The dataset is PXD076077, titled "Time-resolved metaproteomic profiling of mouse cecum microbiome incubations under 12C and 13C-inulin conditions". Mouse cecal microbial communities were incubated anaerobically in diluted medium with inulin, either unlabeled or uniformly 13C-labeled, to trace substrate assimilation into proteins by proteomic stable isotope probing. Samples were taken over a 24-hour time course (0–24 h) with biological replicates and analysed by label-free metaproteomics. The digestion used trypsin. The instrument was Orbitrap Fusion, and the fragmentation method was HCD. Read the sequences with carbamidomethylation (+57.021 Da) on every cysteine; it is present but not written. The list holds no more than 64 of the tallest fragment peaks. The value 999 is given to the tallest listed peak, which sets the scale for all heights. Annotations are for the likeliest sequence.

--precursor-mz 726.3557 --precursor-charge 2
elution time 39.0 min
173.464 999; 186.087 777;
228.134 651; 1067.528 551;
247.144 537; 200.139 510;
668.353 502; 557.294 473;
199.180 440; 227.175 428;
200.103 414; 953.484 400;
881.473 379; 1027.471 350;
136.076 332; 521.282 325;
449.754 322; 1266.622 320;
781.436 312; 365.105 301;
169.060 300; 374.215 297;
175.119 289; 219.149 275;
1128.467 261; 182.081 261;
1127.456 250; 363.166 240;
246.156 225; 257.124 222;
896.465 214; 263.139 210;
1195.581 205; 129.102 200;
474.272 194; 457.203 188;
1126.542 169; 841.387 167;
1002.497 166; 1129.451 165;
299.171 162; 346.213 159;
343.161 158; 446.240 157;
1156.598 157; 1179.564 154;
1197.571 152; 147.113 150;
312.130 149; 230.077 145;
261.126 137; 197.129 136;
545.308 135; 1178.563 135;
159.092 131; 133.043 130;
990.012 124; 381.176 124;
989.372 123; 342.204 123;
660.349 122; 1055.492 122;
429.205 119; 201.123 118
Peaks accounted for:
169.060 b(2)-NH3
175.119 y(1)
186.087 b(2)
246.156 y(2)
257.124 b(3)
374.215 y(3)
521.282 y(4)
668.353 y(5)
781.436 y(6)
896.465 y(7)
953.484 y(8)
1067.528 y(9)
1178.563 y(10)-NH3
1179.564 y(10)-NH3 M+1
1195.581 y(10)
1266.622 y(11)
Top hit: GQAQNGDIFFQAR (prob. 99%)
Calculated monoisotopic mass: 1450.6953 Da
Bonds covered: 11 of 12
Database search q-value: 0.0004
Order not shown by the fragments: G1-Q2